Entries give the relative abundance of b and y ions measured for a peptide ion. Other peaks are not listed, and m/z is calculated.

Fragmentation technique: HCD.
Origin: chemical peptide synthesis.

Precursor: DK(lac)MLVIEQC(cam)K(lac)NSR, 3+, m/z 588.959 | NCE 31
<peaks>
175.119: I = 56 (y1+);
262.151: I = 23 (y2+);
316.150: I = 62 (b2+);
368.674: I = 15 (y5++);
376.194: I = 55 (y3+);
447.191: I = 54 (b3+);
560.275: I = 100 (b4+);
576.310: I = 41 (y4+);
659.343: I = 56 (b5+);
659.843: I = 2 (y10++);
772.427: I = 22 (b6+)
</peaks>

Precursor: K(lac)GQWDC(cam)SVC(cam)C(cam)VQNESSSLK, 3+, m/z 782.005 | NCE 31
<peaks>
147.113: I = 45 (y1+);
258.145: I = 17 (b2+);
260.197: I = 11 (y2+);
286.645: I = 1 (b4++);
344.158: I = 20 (b5++);
347.229: I = 10 (y3+);
382.693: I = 4 (y7++);
386.203: I = 35 (b3+);
434.261: I = 27 (y4+);
446.722: I = 5 (y8++);
496.256: I = 3 (y9++);
521.293: I = 39 (y5+);
572.283: I = 24 (b4+);
597.239: I = 2 (b9++);
650.336: I = 25 (y6+);
687.310: I = 40 (b5+);
764.378: I = 100 (y7+);
892.437: I = 82 (y8+);
991.505: I = 41 (y9+);
999.393: I = 3 (b16++);
1043.935: I = 1 (y17++);
1311.567: I = 1 (y11+)
</peaks>

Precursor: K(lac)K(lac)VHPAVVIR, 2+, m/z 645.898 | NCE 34
<peaks>
175.119: I = 28 (y1+);
288.203: I = 4 (y2+);
387.271: I = 4 (y3+);
396.248: I = 6 (y7++);
401.239: I = 39 (b2+);
445.782: I = 2 (y8++);
452.766: I = 2 (b7++);
486.340: I = 4 (y4+);
500.308: I = 26 (b3+);
545.840: I = 8 (y9++);
557.377: I = 4 (y5+);
637.367: I = 10 (b4+);
654.430: I = 100 (y6+);
791.489: I = 53 (y7+);
805.457: I = 3 (b6+);
890.557: I = 44 (y8+);
904.525: I = 3 (b7+);
1003.594: I = 5 (b8+);
1090.673: I = 3 (y9+);
1116.678: I = 5 (b9+)
</peaks>

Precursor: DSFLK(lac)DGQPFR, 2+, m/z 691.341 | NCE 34
<peaks>
175.119: I = 27 (y1+);
203.066: I = 8 (b2+);
322.187: I = 3 (y2+);
350.135: I = 22 (b3+);
419.240: I = 51 (y3+);
460.235: I = 6 (y7++);
463.219: I = 7 (b4+);
516.777: I = 2 (y8++);
547.299: I = 5 (y4+);
604.320: I = 63 (y5+);
663.335: I = 3 (b5+);
719.347: I = 83 (y6+);
919.463: I = 100 (y7+);
1032.547: I = 45 (y8+);
1179.616: I = 7 (y9+);
1207.563: I = 3 (b10+)
</peaks>

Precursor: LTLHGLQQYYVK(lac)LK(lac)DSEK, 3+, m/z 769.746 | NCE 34
<peaks>
147.113: I = 64 (y1+);
215.139: I = 15 (b2+);
363.187: I = 25 (y3+);
446.256: I = 13 (b8++);
478.214: I = 42 (y4+);
496.269: I = 10 (y7++);
522.303: I = 18 (b5+);
527.788: I = 19 (b9++);
635.388: I = 13 (b6+);
678.330: I = 78 (y5+);
763.446: I = 35 (b7+);
791.415: I = 79 (y6+);
891.505: I = 62 (b8+);
991.531: I = 100 (y7+);
1054.568: I = 54 (b9+);
1090.599: I = 79 (y8+);
1217.631: I = 26 (b10+);
1253.662: I = 44 (y9+);
1316.700: I = 18 (b11+);
1416.726: I = 11 (y10+)
</peaks>

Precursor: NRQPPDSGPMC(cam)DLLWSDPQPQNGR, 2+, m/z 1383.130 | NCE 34
<peaks>
175.119: I = 12 (y1+);
399.210: I = 10 (b3+);
571.295: I = 8 (y5+);
708.342: I = 21 (b6+);
796.406: I = 100 (y7+);
1184.028: I = 8 (y21++);
1297.628: I = 20 (y11+);
1969.853: I = 18 (b17+);
1970.885: I = 16 (y17+)
</peaks>

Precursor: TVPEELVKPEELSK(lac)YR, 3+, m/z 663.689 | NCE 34
<peaks>
175.119: I = 12 (y1+);
201.123: I = 13 (b2+);
338.182: I = 4 (y2+);
538.298: I = 3 (y3+);
547.280: I = 12 (y8++);
611.327: I = 18 (y9++);
625.330: I = 17 (y4+);
626.327: I = 7 (b11++);
660.862: I = 3 (y10++);
717.404: I = 3 (y11++);
738.414: I = 11 (y5+);
781.925: I = 19 (y12++);
846.446: I = 16 (y13++);
867.457: I = 15 (y6+);
894.973: I = 15 (y14++);
996.500: I = 8 (y7+);
1093.552: I = 100 (y8+);
1221.647: I = 23 (y9+);
1320.716: I = 9 (y10+);
1433.800: I = 1 (y11+);
1562.842: I = 1 (y12+)
</peaks>

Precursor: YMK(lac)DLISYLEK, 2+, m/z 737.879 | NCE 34
<peaks>
147.113: I = 44 (y1+);
276.155: I = 31 (y2+);
295.111: I = 15 (b2+);
389.239: I = 34 (y3+);
495.227: I = 32 (b3+);
552.303: I = 25 (y4+);
590.827: I = 8 (y9++);
610.254: I = 17 (b4+);
639.335: I = 90 (y5+);
656.347: I = 7 (y10++);
723.338: I = 5 (b5+);
752.419: I = 48 (y6+);
865.503: I = 47 (y7+);
923.454: I = 3 (b7+);
980.530: I = 100 (y8+);
1180.646: I = 95 (y9+);
1311.687: I = 17 (y10+)
</peaks>